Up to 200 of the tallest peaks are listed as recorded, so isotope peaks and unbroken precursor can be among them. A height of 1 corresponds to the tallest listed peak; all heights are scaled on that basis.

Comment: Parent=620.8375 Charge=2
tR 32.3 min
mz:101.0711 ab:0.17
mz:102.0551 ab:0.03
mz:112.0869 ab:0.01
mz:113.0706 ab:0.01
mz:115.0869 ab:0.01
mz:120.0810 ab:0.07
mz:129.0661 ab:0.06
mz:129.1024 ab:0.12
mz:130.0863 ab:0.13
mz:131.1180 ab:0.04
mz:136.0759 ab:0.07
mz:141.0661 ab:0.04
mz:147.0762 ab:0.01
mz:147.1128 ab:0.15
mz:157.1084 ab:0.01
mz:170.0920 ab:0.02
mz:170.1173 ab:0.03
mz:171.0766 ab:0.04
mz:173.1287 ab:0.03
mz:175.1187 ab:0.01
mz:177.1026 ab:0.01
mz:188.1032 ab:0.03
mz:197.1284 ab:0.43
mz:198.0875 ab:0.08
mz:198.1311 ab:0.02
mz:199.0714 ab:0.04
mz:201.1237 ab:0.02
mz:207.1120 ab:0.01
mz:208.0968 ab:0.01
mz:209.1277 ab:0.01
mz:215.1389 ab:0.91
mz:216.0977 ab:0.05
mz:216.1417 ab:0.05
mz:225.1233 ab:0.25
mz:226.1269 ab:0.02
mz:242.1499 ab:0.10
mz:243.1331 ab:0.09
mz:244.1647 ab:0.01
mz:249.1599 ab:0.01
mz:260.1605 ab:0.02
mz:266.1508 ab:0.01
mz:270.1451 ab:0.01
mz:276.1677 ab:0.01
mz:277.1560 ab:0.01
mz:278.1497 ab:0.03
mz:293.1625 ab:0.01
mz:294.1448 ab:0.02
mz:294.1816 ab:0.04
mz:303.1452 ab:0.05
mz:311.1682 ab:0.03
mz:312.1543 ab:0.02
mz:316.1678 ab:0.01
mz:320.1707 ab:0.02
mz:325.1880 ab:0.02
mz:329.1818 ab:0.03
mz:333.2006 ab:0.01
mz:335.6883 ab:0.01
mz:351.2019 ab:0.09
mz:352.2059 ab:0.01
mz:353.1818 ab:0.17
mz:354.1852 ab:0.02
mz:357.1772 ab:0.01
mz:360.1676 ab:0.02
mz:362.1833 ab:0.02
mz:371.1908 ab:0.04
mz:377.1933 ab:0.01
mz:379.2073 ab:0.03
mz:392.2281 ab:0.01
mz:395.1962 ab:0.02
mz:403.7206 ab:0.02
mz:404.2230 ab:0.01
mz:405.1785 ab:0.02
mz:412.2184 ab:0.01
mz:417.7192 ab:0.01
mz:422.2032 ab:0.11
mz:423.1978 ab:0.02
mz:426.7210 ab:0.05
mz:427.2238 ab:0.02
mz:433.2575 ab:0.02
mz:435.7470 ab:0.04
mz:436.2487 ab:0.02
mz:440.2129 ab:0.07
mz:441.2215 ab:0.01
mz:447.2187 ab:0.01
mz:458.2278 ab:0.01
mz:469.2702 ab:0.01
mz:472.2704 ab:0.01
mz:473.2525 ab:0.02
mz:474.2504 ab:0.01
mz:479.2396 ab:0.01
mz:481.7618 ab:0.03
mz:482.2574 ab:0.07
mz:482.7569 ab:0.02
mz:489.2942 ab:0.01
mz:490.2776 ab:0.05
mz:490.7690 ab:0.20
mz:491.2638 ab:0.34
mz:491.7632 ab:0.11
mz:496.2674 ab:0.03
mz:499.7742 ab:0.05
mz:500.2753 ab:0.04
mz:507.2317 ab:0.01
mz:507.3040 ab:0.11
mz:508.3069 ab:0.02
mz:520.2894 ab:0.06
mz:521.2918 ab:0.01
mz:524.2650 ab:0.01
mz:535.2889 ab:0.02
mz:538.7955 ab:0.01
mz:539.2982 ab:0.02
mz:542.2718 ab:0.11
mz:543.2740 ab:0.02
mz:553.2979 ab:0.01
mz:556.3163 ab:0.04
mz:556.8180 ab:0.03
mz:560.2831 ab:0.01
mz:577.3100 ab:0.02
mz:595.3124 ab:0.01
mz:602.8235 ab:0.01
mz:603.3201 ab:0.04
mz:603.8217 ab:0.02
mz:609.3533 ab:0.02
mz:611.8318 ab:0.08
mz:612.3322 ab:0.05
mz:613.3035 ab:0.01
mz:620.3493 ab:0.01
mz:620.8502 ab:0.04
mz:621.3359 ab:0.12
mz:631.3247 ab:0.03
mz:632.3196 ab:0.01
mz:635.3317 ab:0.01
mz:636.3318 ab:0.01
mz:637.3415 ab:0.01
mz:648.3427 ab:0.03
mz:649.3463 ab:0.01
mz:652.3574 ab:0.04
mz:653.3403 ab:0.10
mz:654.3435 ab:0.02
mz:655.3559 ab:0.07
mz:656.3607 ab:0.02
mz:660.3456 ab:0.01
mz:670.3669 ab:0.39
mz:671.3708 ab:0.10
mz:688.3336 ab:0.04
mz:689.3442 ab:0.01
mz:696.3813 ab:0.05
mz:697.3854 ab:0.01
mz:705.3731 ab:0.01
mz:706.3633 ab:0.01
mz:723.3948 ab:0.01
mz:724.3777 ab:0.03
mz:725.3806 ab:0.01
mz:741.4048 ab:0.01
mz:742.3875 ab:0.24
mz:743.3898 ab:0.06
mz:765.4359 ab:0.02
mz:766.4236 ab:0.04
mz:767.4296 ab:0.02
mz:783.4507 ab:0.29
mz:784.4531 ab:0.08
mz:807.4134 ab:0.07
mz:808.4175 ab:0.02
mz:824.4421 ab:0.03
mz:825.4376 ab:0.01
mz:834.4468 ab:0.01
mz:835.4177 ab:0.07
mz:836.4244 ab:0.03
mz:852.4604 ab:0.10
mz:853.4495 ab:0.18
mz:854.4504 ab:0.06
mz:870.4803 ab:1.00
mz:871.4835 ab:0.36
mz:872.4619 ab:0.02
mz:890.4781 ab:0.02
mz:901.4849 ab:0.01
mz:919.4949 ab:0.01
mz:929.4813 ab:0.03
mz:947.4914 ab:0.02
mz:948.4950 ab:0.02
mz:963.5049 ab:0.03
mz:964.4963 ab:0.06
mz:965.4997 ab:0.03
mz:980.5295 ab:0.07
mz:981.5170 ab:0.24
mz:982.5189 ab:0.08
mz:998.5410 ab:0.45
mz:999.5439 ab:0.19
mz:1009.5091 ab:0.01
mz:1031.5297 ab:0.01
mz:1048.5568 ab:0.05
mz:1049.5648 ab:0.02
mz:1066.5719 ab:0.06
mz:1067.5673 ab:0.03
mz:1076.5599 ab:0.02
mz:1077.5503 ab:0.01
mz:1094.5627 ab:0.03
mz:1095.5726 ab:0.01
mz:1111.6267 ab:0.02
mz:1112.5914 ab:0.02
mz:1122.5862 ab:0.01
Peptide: ELQSLYRGFK (confident)
Calculated mass: 1239.6612 Da | Explained intensity: 70% | Residues whose order the peaks leave open: none
Assigned peaks:
101.0711 imm(Q)
102.0551 a1
112.0869 imm(R-17)
120.0810 imm(F)
129.1024 y1-18
130.0863 y1-17
136.0759 imm(Y)
147.1128 y1
173.1287 internal SL-28
188.1032 internal QS-28
198.0875 internal QS-18
201.1237 internal SL
215.1389 a2
216.0977 internal QS
216.1417 a2 isotope
225.1233 b2-18
226.1269 b2-18 isotope
242.1499 internal LQ
243.1331 b2
277.1560 y2-17
294.1816 y2
320.1707 internal YR
329.1818 internal LQS
335.6883 y5^2+
351.2019 y3
352.2059 y3 isotope
353.1818 b3-18
354.1852 b3-18 isotope
371.1908 b3
377.1933 internal YRG
392.2281 y6^2+
433.2575 internal LYR
435.7470 y7^2+
436.2487 y7^2+ isotope
440.2129 b4-18
458.2278 b4
489.2942 y4-18
490.2776 y4-17
490.7690 y8-18^2+
491.2638 y8-17^2+
491.7632 y8-17^2+ isotope
499.7742 y8^2+
500.2753 y8^2+ isotope
507.3040 y4
508.3069 y4 isotope
520.2894 internal SLYR
521.2918 internal SLYR isotope
524.2650 internal YRGF
553.2979 b5-18
556.3163 y9^2+
556.8180 y9^2+ isotope
611.8318 p-18^2+
612.3322 p-18^2+ isotope
653.3403 y5-17
654.3435 y5-17 isotope
670.3669 y5
671.3708 y5 isotope
766.4236 y6-17
767.4296 y6-17 isotope
783.4507 y6
784.4531 y6 isotope
853.4495 y7-17
854.4504 y7-17 isotope
870.4803 y7
871.4835 y7 isotope
872.4619 b7-18
890.4781 b7
919.4949 a8
929.4813 b8-18
947.4914 b8
948.4950 b8 isotope
980.5295 y8-18
981.5170 y8-17
982.5189 y8-17 isotope
998.5410 y8
999.5439 y8 isotope
1066.5719 a9
1067.5673 a9 isotope
1076.5599 b9-18
1094.5627 b9
1095.5726 b9 isotope
1111.6267 y9

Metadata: Sample conditions: run type: standard. Precursor fragmentation: HCD. Material: synthetic peptides.